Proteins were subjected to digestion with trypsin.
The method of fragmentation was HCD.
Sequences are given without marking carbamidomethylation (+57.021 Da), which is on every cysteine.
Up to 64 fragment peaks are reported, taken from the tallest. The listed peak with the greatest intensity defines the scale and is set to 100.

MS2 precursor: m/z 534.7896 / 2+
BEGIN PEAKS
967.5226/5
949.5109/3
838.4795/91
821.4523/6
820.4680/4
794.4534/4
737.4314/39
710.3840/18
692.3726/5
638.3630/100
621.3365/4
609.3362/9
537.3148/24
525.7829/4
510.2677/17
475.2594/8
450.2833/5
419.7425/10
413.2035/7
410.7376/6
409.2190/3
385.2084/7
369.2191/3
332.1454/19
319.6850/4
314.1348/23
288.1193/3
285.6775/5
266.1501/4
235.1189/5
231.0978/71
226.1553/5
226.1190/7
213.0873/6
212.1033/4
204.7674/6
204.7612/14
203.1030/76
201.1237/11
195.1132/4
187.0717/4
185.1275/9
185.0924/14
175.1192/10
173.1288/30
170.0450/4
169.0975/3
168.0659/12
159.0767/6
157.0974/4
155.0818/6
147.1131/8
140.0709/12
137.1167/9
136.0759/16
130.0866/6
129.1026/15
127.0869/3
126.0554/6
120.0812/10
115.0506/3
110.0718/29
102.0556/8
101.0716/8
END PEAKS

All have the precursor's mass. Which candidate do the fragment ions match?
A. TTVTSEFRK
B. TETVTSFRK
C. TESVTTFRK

Choice B, TETVTSFRK. The b and y ions that match come to 4 for A, 12 for B and 6 for C.

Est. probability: 0.99
Peak labels:
ion	m/z
immonium E	102.0556
immonium F	120.0812
y1-H2O	129.1026
y1-NH3	130.0866
y1	147.1131
internal TV-CO	173.1288
internal TV	201.1237
a2	203.1030
b2-H2O	213.0873
b2	231.0978
b3-H2O	314.1348
y5^2	319.6850
b3	332.1454
y6^2	369.2191
y7-H2O^2	410.7376
b4-H2O	413.2035
y7^2	419.7425
y3	450.2833
y8-H2O^2	475.2594
parent-H2O^2	525.7829
y4	537.3148
y5-NH3	621.3365
y5	638.3630
y6	737.4314
y7-H2O	820.4680
y7-NH3	821.4523
y7	838.4795
y8-H2O	949.5109
y8	967.5226